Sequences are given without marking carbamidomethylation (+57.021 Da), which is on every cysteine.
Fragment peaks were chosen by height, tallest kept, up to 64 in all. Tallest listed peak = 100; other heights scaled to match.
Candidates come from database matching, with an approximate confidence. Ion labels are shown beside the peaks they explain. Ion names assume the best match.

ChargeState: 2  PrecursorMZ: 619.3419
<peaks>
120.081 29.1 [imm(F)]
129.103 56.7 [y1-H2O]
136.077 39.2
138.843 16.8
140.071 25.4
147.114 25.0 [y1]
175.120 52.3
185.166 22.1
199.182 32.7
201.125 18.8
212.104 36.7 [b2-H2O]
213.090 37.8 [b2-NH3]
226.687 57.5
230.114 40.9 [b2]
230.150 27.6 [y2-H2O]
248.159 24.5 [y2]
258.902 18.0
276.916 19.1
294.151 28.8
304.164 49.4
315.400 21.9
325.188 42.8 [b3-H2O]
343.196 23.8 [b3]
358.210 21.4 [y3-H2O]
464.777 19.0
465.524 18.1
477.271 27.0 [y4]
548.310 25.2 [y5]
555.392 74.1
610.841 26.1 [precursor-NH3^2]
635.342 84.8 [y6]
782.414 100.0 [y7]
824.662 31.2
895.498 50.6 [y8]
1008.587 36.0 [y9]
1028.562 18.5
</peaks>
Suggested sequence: QTLLFSATQTK, 0.99
Mods: none
Molecular formula: C55H92N14O18
Precursor error: -1.7 ppm
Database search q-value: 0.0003
Taxon: Homo sapiens
Precursor neutral mass: 1236.669 Da
Residues whose order the peaks leave open: Q1-T2, T8-Q9

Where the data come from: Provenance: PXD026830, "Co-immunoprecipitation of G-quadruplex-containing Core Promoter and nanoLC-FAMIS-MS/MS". This sample is of Homo sapiens origin. Proteolytic enzyme: trypsin. The measurements used Orbitrap Exploris 480 as the mass spectrometer and HCD for fragmentation.